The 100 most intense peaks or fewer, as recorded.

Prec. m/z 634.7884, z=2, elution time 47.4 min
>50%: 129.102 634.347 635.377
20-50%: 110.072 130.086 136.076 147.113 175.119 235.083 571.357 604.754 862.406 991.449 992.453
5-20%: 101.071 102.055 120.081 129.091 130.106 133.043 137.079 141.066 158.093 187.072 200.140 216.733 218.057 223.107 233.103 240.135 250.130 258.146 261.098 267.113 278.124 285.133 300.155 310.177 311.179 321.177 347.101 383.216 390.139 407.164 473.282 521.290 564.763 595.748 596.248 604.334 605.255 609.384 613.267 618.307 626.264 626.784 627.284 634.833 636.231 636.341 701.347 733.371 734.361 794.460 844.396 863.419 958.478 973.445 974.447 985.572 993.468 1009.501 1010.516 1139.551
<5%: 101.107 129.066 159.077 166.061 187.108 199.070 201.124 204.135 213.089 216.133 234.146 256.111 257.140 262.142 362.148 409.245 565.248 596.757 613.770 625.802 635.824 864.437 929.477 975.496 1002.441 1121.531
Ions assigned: 175.12 -> y1 +R, 473.28 -> y4 +NAL, 604.33 -> y5 +M, 733.37 -> y6 +E, 862.41 -> y7 +E, 991.45 -> y8 +E, 564.76 -> y9(2+) +H, 141.07 -> b1 +[Delta:H(2)C(2)]-N, 278.12 -> b2 +H, 407.16 -> b3 +E, 158.09 -> y1-NH3, 844.40 -> y7-H2O, 973.45 -> y8-H2O, 261.10 -> b2-NH3, 390.14 -> b3-NH3, 250.13 -> a2, 626.26 -> precursor-NH3(2+), 102.06 -> imm E, 110.07 -> imm H, 974.45 -> y8-H2O M+1, 992.45 -> y8 M+1
Possible sequences:
1. [Delta:H(2)C(2)]-NHEEEMNALR - probable
PTMs: an acetaldehyde adduct on the N-terminus; Precursor mass error: +0.6 ppm; Measured neutral mass: 1267.562 Da; Stretches of unproven order: N7-L9

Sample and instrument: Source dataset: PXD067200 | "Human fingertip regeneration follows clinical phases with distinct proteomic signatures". The sample was sourced from Homo sapiens. Proteins were proteolysed with trypsin. Data were collected on Q Exactive HF.